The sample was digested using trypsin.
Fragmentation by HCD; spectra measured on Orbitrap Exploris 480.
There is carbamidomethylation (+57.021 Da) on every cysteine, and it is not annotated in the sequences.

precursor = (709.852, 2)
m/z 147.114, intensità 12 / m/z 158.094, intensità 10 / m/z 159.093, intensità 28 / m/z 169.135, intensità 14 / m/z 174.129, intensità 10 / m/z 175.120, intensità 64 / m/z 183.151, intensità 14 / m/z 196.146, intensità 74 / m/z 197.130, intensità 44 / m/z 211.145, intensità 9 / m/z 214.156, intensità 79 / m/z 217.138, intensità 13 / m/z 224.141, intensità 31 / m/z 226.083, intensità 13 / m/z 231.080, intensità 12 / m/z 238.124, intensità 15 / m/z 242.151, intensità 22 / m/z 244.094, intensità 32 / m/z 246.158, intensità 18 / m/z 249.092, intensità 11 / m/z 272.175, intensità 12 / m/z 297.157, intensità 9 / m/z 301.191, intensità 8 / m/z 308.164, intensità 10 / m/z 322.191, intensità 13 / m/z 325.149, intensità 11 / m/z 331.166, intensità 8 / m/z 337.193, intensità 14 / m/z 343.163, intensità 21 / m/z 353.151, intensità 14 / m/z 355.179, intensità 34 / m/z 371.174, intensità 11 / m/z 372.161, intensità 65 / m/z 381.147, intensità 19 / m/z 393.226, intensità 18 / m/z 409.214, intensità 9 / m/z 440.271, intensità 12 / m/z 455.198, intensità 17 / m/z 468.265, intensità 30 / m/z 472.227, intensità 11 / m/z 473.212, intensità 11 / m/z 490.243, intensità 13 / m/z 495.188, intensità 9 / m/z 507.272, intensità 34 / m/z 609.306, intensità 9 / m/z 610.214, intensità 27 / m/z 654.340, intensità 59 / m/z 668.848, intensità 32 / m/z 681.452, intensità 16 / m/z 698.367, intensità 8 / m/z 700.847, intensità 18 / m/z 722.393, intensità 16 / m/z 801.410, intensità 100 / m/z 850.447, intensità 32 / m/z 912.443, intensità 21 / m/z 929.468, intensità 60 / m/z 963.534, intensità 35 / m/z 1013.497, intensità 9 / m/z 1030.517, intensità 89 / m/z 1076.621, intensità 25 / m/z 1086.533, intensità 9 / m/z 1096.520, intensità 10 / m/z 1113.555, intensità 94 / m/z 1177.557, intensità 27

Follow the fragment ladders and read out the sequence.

The neutral mass is 1417.689 Da for the 2+ precursor at m/z 709.852.

The y ions, taken from the C-terminus, build up from water plus a proton (19.018):
y1 175.120: +156.102 = R
y2 246.158: +71.038 = A
y3 393.226: +147.068 = F
y4 507.272: +114.046 = N
y5 654.340: +147.068 = F
y6 801.410: +147.070 = F
y7 929.468: +128.058 = Q
y8 1030.517: +101.049 = T
y9 1177.557: +147.040 = M(+15.99)
End of the y ladder to MH+: 241.14 = a gap consistent with L/I + Q

b ions, from the N-terminus, starting at a proton (1.007):
b2 242.151: +241.144 = a gap consistent with L/I + Q
b ion 912.443: +670.292 = unidentified residues

What the steps support is [gap 241.144]M[Oxidation]TQFFNFAR; they leave the rest open.

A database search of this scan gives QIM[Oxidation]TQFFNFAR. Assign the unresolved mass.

- QI: calculated 241.143, observed 241.144
Whole peptide: calculated 1417.681 Da, measured 1417.689.

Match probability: 99%
Assignments:
801.410	y6
1113.555	y9-CH4SO
1030.517	y8
214.156	a2
372.161	b3-NH3
175.120	y1
929.468	y7
654.340	y5
507.272	y4
224.141	b2-H2O
1177.557	y9
242.151	b2
912.443	b7
393.226	y3
700.847	precursor-H2O²⁺
246.158	y2
231.080	M[Oxidation]T-H2O internal
473.212	b4-NH3
249.092	M[Oxidation]T internal
371.174	b3-H2O
472.227	b4-H2O
158.094	y1-NH3
1013.497	y8-NH3